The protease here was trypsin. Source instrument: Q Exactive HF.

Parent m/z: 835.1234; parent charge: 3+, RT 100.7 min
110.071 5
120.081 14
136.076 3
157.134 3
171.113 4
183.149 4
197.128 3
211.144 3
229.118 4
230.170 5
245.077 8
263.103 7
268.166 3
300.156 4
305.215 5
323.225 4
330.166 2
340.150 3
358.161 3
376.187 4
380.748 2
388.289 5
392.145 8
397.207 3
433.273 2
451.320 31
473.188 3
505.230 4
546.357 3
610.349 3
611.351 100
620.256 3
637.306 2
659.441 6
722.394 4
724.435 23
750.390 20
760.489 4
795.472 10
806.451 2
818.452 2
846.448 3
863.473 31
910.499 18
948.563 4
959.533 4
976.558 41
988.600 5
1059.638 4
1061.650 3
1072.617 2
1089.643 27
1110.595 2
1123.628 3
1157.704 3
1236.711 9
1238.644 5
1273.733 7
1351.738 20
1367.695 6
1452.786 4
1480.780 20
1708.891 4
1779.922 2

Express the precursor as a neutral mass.
2502.348 Da, from (m/z − 1.00728) × 3.

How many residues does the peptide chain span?
Its length is 20 residues.

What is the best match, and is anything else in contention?
LGANSGLHIIIFDEIDAIC(+57.02)K(+304.21) (very strong)

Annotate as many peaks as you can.
immonium H at 110.07, immonium F at 120.08, b(2) at 171.11, internal ID at 229.12, internal DE at 245.08, internal FD at 263.10, internal IDA at 300.16, intact tag at 305.22, internal DEI-H2O at 340.15, internal DEI at 358.16, internal IFD at 376.19, internal FDE at 392.15, y(1) at 451.32, internal DEID at 473.19, internal IFDE at 505.23, b(12)-NH3^2 at 610.35, y(2) at 611.35, a(8) at 722.39, y(3) at 724.44, b(8) at 750.39, y(4) at 795.47, b(9)-NH3 at 846.45, b(9) at 863.47, y(5) at 910.50, a(10) at 948.56, b(10)-NH3 at 959.53, b(10) at 976.56, a(11) at 1061.65, b(11)-NH3 at 1072.62, b(11) at 1089.64, b(12) at 1236.71, b(13) at 1351.74, a(14) at 1452.79, b(14) at 1480.78, b(16) at 1708.89, b(17) at 1779.92

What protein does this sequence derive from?
Vesicle-fusing ATPase (Nsf, Q9QUL6), residues 316 to 335 (not unique: other genes encoding it, 1).

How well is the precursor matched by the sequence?
Theory gives m/z 835.1232; the error is then +0.3 ppm.